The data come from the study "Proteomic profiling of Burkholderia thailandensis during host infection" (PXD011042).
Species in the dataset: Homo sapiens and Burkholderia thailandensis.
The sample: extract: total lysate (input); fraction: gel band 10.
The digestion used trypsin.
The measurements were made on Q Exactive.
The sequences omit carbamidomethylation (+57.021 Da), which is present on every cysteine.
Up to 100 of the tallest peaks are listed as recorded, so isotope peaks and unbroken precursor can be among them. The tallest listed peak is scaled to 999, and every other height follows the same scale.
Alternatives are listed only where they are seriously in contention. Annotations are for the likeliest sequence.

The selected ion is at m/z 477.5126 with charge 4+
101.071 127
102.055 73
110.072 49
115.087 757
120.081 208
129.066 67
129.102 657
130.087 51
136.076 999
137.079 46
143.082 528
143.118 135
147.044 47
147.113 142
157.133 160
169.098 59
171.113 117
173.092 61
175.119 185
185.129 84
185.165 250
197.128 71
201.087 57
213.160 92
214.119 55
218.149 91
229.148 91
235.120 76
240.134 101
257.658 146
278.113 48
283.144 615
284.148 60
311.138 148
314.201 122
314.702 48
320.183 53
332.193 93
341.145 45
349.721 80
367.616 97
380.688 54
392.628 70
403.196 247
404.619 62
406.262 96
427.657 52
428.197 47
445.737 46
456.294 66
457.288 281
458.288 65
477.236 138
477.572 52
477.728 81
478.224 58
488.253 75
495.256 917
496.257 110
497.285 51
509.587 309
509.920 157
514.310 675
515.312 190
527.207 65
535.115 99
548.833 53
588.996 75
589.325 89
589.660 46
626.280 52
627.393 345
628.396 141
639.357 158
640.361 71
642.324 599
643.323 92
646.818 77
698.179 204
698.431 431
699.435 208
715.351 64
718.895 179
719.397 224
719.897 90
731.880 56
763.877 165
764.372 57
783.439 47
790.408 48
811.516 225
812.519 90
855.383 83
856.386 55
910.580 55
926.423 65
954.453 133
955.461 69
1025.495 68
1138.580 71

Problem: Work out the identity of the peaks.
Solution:
- y1, 175.12
- y4, 457.29
- y4++, 229.15
- y5, 514.31
- y5++, 257.66
- y6, 627.39
- y6++, 314.20
- y7, 698.43
- y7++, 349.72
- y8, 811.52
- y8++, 406.26
- y9, 910.58
- y11++, 548.83
- y14++, 718.90
- y17+++, 589.00
- b2, 143.08
- b3, 214.12
- y5-NH3, 497.29
- a2, 115.09
- internal PDQ, 341.15
- internal PDQGE, 527.21
- internal PDQGEV, 626.28
- imm(Q), 101.07
- imm(E), 102.06
- y6++ isotope, 314.70
- y4 isotope, 458.29
- y5 isotope, 515.31
- y17+++ isotope, 589.33
- y17+++ 2nd isotope, 589.66
- y6 isotope, 628.40
- y7 isotope, 699.44
- y14++ isotope, 719.40
- y14++ 2nd isotope, 719.90
- y8 isotope, 812.52

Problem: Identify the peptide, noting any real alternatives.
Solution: AAAEKPDQGEVLAIGPGKR
Assignment confidence: secure

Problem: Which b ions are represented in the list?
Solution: b2 and b3.

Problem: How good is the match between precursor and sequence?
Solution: With a calculated m/z of 477.5141, the error comes to -3.1 ppm.

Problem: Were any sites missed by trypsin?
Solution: No cut occurred after K18, so the count is 1.